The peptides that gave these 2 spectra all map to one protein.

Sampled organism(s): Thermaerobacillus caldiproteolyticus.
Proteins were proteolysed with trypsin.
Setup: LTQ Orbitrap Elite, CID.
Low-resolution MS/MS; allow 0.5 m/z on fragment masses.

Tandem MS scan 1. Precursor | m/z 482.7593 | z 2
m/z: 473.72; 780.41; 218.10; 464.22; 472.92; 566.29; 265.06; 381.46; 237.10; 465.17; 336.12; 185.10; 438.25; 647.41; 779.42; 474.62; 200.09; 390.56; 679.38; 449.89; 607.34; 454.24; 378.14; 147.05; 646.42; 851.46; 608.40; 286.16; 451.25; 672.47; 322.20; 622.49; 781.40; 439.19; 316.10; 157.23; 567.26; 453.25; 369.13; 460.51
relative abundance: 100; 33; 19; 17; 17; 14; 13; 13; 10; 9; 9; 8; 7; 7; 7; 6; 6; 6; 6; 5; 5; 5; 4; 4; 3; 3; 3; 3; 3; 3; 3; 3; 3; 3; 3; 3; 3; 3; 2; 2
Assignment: IATLDEFR
Est. probability: 99%
Assignments:
* 185.10 = b2+
* 286.16 = b3+
* 322.20 = y2+
* 451.25 = y3+
* 473.72 = prec-H2O++
* 566.29 = y4+
* 567.26 = y4+ isotope
* 679.38 = y5+
* 780.41 = y6+
* 781.40 = y6+ isotope
* 851.46 = y7+

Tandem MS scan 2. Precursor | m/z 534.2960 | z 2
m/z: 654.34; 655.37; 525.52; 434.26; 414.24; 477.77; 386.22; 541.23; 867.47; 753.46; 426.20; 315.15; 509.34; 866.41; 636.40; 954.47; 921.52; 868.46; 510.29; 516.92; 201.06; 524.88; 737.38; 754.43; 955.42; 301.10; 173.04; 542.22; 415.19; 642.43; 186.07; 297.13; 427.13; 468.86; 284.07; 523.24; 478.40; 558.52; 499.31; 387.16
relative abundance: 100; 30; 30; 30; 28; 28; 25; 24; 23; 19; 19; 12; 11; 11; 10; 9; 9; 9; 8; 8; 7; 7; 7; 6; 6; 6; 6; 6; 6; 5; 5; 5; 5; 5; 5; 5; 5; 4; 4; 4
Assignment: ISNVIDAAHK
Est. probability: 99%
Assignments:
* 173.04 = a2+
* 201.06 = b2+
* 284.07 = y2+
* 297.13 = b3-H2O+
* 315.15 = b3+
* 386.22 = a4+
* 414.24 = b4+
* 415.19 = b4+ isotope
* 426.20 = y4+
* 427.13 = y4+ isotope
* 434.26 = y8++
* 477.77 = y9++
* 499.31 = a5+
* 509.34 = b5-H2O+
* 523.24 = y5-H2O+
* 525.52 = prec-H2O++
* 541.23 = y5+
* 542.22 = y5+ isotope
* 636.40 = y6-H2O+
* 642.43 = b6+
* 654.34 = y6+
* 655.37 = y6+ isotope
* 753.46 = y7+
* 754.43 = y7+ isotope
* 867.47 = y8+
* 868.46 = y8+ isotope
* 921.52 = b9+
* 954.47 = y9+
* 955.42 = y9+ isotope

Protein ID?
Phosphoenolpyruvate-protein phosphotransferase (HNR31_000980, A0A7W0BY37).

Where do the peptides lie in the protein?
IATLDEFR (394-401), ISNVIDAAHK (486-495).

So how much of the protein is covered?
covered=18; length=573 residues; coverage=3%